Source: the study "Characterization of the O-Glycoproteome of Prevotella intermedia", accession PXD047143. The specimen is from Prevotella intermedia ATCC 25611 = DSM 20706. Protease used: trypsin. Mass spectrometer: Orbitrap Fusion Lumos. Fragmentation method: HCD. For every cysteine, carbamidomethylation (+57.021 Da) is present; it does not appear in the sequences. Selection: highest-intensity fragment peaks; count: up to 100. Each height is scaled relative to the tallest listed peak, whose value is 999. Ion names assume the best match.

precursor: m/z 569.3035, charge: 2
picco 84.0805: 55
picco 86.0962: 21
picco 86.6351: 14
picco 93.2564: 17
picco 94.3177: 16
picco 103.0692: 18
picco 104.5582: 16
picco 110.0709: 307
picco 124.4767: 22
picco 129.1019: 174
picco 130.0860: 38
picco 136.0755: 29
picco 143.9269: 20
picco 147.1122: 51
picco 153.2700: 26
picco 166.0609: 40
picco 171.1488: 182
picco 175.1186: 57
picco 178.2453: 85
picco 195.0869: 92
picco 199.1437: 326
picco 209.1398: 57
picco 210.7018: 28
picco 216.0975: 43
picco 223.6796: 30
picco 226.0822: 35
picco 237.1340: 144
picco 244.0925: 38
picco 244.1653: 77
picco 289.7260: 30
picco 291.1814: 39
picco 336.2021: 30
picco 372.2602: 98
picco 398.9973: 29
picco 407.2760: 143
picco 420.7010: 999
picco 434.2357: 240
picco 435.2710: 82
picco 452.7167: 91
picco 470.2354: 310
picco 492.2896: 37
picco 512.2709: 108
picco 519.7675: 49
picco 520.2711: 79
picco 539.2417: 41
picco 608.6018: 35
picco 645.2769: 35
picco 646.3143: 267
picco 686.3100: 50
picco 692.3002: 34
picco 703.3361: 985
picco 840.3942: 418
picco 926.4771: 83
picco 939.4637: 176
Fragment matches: Imm-H = 110.0709; a2 = 171.1488; y1 = 175.1186; internal HG = 195.0869; b2 = 199.1437; internal VH-CO = 209.1398; internal VH = 237.1340; internal VVH = 336.2021; a4 = 407.2760; y8^2 = 420.7010; y4 = 434.2357; b4 = 435.2710; y9^2 = 470.2354; b5 = 492.2896; y10^2 = 519.7675; y6 = 646.3143; y7-NH3 = 686.3100; y7 = 703.3361; y8 = 840.3942; y9 = 939.4637
ID: VVVHGPDGTTR (firm)
Precursor mass error: -1.2 ppm
Backbone bonds with an ion: 7 of 10
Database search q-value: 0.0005
Measured neutral mass: 1136.592 Da
Cleavage: one end was not made by the enzyme
Order taken from the database: P6-D7, G8-T10